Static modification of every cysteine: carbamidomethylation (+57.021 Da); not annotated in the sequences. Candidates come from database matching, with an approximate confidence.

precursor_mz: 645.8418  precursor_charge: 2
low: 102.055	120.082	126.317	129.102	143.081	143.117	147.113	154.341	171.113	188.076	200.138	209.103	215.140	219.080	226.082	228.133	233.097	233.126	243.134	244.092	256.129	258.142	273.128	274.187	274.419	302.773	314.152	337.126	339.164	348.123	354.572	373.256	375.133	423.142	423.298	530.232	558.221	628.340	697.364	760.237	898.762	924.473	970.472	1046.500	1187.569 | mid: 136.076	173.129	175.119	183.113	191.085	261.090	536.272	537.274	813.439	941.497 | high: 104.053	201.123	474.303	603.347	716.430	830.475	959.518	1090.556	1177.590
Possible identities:
  ISMENLETVVR - 0.99
Mods: none; Calculated mass: 1289.6649 Da; Share of listed intensity explained: 81%; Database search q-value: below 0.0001; Source protein: Large ribosomal subunit protein uL29m (mRpL47, Q8T3V6); Location: 132-142; Species: Drosophila melanogaster; Observed mass: 1289.669 Da; Residues whose order the peaks leave open: none
Ion assignments: imm. E = 102.055 | imm. M = 104.053 | a2 = 173.129 | y1 = 175.119 | b2-H2O = 183.113 | internal SM-CO = 191.085 | internal NL-CO = 200.138 | b2 = 201.123 | internal LE-CO = 215.140 | internal SM = 219.080 | internal EN-H2O = 226.082 | internal NL = 228.133 | internal ME-CO = 233.097 | internal LE = 243.134 | internal EN = 244.092 | internal ME = 261.090 | y2 = 274.187 | b3-H2O = 314.152 | internal SME = 348.123 | y3 = 373.256 | internal MEN = 375.133 | y4 = 474.303 | y9-NH3++ = 537.274 | b5-NH3 = 558.221 | y5 = 603.347 | y6 = 716.430 | y7-NH3 = 813.439 | y7 = 830.475 | y8-H2O = 941.497 | y8 = 959.518 | y9 = 1090.556 | y10 = 1177.590

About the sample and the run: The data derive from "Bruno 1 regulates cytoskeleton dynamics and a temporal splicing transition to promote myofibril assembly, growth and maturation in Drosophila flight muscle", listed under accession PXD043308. The analysed material came from Drosophila melanogaster. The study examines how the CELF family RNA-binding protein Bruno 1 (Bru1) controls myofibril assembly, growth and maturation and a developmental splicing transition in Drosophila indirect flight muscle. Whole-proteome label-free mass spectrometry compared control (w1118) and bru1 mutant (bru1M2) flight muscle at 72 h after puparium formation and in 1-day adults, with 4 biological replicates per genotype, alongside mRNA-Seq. The sample: material: flight muscle. The digest was prepared with trypsin. Acquired on Q Exactive HF with HCD.